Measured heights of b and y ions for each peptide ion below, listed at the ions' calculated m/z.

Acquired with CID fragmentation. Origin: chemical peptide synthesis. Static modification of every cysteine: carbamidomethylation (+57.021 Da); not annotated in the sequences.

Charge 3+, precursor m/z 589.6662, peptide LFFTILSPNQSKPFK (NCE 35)
{196.121, 1} [y3^2]
{260.168, 1} [y4^2]
{261.160, 9} [b2]
{294.181, 1} [y2]
{303.684, 1} [y5^2]
{367.713, 1} [y6^2]
{391.234, 1} [y3]
{408.228, 2} [b3]
{424.735, 1} [y7^2]
{473.261, 5} [y8^2]
{509.276, 2} [b4]
{516.777, 9} [y9^2]
{519.329, 1} [y4]
{573.319, 24} [y10^2]
{606.361, 1} [y5]
{622.360, 6} [b5]
{629.861, 10} [y11^2]
{680.385, 20} [y12^2]
{734.420, 1} [y6]
{735.444, 3} [b6]
{737.409, 1} [b13^2]
{753.919, 100} [y13^2]
{810.943, 1} [b14^2]
{822.476, 1} [b7]
{827.454, 6} [y14^2]
{848.462, 1} [y7]
{919.529, 1} [b8]
{945.515, 1} [y8]
{1032.547, 1} [y9]
{1033.572, 1} [b9]
{1145.631, 1} [y10]
{1161.630, 1} [b10]
{1258.715, 1} [y11]
{1376.757, 1} [b12]

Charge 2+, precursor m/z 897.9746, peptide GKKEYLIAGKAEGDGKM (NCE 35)
{278.153, 2} [y2]
{335.175, 15} [y3]
{443.261, 8} [b4]
{446.713, 1} [y9^2]
{450.202, 4} [y4]
{452.269, 2} [b8^2]
{480.779, 3} [b9^2]
{482.232, 2} [y10^2]
{507.223, 11} [y5]
{580.345, 8} [b11^2]
{606.325, 10} [b5]
{636.266, 17} [y6]
{707.303, 30} [y7]
{719.409, 23} [b6]
{730.891, 24} [b14^2]
{741.369, 2} [y14^2]
{759.402, 3} [b15^2]
{805.416, 13} [y15^2]
{823.449, 100} [b16^2]
{832.493, 53} [b7]
{835.398, 27} [y8]
{869.464, 17} [y16^2]
{892.419, 1} [y9]
{903.530, 9} [b8]
{960.551, 3} [b9]
{963.456, 28} [y10]
{1076.541, 25} [y11]
{1088.646, 13} [b10]
{1159.683, 10} [b11]
{1189.625, 21} [y12]
{1288.726, 17} [b12]
{1352.688, 23} [y13]
{1460.774, 24} [b14]
{1481.730, 8} [y14]
{1517.796, 2} [b15]
{1609.825, 4} [y15]

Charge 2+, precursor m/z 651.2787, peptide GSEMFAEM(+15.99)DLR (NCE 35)
{274.103, 12} [b3]
{288.203, 7} [y2]
{340.158, 4} [y5^2]
{403.230, 15} [y3]
{405.144, 14} [b4]
{449.210, 3} [y7^2]
{514.731, 14} [y8^2]
{550.265, 25} [y4]
{552.212, 30} [b5]
{579.252, 14} [y9^2]
{622.768, 22} [y10^2]
{623.249, 38} [b6]
{679.308, 54} [y5]
{750.345, 100} [y6]
{752.292, 14} [b7]
{897.413, 80} [y7]
{899.327, 14} [b8]
{1014.354, 9} [b9]
{1028.454, 23} [y8]
{1127.438, 26} [b10]
{1157.497, 1} [y9]